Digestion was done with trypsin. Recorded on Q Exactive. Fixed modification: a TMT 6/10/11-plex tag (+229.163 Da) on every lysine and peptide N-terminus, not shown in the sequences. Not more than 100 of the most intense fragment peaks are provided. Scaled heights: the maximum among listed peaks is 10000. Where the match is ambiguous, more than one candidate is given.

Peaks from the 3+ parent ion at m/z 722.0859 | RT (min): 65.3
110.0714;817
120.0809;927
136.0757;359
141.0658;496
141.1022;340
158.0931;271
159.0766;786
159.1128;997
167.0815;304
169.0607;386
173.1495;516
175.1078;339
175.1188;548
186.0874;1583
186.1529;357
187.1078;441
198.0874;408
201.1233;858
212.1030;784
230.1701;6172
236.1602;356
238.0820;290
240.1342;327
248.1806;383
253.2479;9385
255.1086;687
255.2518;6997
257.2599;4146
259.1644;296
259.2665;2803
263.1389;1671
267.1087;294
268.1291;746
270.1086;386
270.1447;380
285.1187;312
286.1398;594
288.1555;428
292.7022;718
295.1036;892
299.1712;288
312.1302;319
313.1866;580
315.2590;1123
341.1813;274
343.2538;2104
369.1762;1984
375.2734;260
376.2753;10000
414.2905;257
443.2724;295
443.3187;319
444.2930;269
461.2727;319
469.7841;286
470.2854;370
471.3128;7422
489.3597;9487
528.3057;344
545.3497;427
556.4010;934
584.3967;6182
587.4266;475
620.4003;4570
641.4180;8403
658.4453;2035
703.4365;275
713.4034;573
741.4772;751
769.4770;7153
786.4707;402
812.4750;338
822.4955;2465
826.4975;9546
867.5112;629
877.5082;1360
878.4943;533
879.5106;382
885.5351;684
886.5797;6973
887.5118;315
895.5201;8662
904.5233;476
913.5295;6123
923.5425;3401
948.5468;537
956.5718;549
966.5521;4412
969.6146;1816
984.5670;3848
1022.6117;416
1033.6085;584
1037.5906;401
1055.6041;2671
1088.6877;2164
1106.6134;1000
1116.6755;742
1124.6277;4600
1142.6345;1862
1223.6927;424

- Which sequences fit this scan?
  IQLGQGSAASVTTTMLK - 0.99

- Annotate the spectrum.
  376.2753 y1
489.3597 y2
620.4003 y3
822.4955 y5
923.5425 y6
1022.6117 y7
343.2538 b1
471.3128 b2
584.3967 b3
641.4180 b4
769.4770 b5
826.4975 b6
913.5295 b7
984.5670 b8
1055.6041 b9
1142.6345 b10
703.4365 y4-H2O
895.5201 b7-H2O
966.5521 b8-H2O
1037.5906 b9-H2O
1124.6277 b10-H2O
1223.6927 b11-H2O
315.2590 a1
443.3187 a2
556.4010 a3
741.4772 a5
885.5351 a7
956.5718 a8
141.0658 internal SA-H2O
158.0931 internal GQ-CO
159.0766 internal SA
159.1128 internal SV-CO
186.0874 internal GQ
187.1078 internal SV
201.1233 internal VT
270.1447 internal SVT-H2O
288.1555 internal SVT
299.1712 internal QLG
230.1701 intact tag